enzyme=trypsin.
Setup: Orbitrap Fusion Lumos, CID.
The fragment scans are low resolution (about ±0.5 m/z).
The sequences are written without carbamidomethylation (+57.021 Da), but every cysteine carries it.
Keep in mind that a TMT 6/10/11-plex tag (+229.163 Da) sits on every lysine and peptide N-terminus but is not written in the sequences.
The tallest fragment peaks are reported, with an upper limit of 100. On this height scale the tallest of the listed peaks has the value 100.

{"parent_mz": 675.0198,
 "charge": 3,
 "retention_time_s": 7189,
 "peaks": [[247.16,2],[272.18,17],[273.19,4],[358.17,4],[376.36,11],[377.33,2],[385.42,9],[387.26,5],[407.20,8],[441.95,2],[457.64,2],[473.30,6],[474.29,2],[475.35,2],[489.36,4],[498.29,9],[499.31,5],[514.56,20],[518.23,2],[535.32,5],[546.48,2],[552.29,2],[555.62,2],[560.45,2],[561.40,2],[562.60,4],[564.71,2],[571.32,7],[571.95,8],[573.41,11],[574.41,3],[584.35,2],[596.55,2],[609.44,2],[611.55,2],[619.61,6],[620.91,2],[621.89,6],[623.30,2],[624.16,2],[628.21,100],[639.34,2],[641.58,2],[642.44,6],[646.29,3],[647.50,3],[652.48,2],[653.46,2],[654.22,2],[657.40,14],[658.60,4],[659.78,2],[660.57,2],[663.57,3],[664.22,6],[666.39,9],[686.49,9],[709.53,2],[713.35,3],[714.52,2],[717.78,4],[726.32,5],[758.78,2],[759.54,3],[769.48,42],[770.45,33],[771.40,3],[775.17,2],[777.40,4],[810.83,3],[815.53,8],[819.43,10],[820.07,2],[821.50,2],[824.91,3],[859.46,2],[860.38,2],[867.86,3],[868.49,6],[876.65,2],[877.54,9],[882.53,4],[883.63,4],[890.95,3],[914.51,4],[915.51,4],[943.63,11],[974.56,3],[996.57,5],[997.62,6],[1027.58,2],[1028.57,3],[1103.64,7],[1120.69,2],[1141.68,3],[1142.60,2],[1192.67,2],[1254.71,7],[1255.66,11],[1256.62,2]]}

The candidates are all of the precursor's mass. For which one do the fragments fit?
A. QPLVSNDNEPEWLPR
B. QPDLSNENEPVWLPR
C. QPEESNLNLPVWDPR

QPEESNLNLPVWDPR, labeled C. The b and y ions that match come to 5 for A, 6 for B and 17 for C.

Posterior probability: 99%
Peak identities: 272.18 -> y2; 387.26 -> y3; 573.41 -> y4; 769.48 -> y6; 385.42 -> y6++; 882.53 -> y7; 996.57 -> y8; 358.17 -> b1; 584.35 -> b3; 713.35 -> b4; 914.51 -> b6; 1027.58 -> b7; 514.56 -> b7++; 1141.68 -> b8; 1254.71 -> b9; 628.21 -> b9++; 574.41 -> y4 M+1; 714.52 -> b4 M+1; 1142.60 -> b8 M+1